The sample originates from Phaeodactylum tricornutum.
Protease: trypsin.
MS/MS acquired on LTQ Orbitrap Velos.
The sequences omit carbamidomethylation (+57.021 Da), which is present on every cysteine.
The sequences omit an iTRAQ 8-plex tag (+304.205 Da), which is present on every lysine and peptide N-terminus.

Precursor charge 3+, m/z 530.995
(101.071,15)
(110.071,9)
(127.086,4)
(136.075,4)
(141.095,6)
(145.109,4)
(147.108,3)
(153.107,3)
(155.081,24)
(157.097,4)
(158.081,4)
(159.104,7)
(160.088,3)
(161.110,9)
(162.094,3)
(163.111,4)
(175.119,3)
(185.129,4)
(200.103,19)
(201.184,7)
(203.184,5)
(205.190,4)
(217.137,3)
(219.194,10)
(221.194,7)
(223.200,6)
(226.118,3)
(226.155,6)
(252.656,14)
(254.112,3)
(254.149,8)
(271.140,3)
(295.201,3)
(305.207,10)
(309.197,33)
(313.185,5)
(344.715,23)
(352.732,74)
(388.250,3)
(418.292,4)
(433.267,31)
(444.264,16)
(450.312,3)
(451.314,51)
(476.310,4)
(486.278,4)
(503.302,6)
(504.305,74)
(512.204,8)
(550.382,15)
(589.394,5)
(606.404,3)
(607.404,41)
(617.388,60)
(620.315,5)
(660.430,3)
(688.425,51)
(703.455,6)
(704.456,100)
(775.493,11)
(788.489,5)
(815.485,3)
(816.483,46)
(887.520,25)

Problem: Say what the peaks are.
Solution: 451.314 y(1) +K; 550.382 y(2) +V; 607.404 y(3) +G; 704.456 y(4) +P; 352.732 y(4)^2; 775.493 y(5) +A; 388.250 y(5)^2; 433.267 b(1) +Q; 504.305 b(2) +A; 617.388 b(3) +L; 688.425 b(4) +A; 816.483 b(5) +Q; 887.520 b(6) +A; 476.310 a(2); 589.394 a(3); 660.430 a(4); 788.489 a(5); 127.086 internal-PG-CO; 155.081 internal-PG; 157.097 internal-GV; 185.129 internal-AL; 200.103 internal-AQ; 226.118 internal-APG; 254.149 internal-PGV; 271.140 internal-AQA; 313.185 internal-LAQ; 101.071 immonium Q

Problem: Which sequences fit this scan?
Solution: QALAQAPGVK
Confidence: 0.99

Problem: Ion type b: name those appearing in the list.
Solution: b1, b2, b3, b4, b5 and b6.

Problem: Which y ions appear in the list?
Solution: y1, y2, y3, y4 and y5.

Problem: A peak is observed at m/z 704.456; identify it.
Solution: m/z 704.456 = y(4); the last 4 residues (PGVK), charge 1+.